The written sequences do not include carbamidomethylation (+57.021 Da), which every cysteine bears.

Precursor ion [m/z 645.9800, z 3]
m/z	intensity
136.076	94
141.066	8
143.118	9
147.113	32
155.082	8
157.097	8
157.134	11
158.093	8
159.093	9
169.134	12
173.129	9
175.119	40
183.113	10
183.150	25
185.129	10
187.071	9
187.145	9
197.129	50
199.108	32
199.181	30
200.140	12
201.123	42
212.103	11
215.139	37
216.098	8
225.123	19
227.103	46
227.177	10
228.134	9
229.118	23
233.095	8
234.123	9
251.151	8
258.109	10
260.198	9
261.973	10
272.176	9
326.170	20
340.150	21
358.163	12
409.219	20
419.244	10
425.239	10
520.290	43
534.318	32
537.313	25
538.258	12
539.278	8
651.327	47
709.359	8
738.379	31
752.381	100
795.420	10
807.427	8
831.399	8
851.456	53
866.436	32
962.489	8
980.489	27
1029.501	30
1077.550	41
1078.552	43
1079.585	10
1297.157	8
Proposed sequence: ELDLSDANPEVTMTMLR selected as M+1 [90%]
Modified residues: none | Molecular formula: C80H135N21O30S2 | Monoisotopic mass: 1933.9125 Da | Organism: Homo sapiens
Identified fragments: 158.093 y1-NH3 | 175.119 y1 | 215.139 a2 | 225.123 b2-H2O | 326.170 y5++ | 340.150 b3-H2O | 358.163 b3 | 419.244 y3 | 520.290 y4 | 539.278 y9++ | 651.327 y5 | 752.381 y6 | 851.456 y7 | 962.489 y8-H2O | 980.489 y8 | 1077.550 y9 | 1078.552 y9 M+1

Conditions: Sample: Homo sapiens. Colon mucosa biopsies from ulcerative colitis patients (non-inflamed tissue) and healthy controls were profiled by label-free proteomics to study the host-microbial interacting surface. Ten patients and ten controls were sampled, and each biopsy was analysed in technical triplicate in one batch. The sample: material: colon mucosa biopsy (sigmoid); clinical group: healthy control; method: nanoLC C18, Q Exactive Plus, positive DDA, label-free. Protease: trypsin. Fragmentation was done with HCD.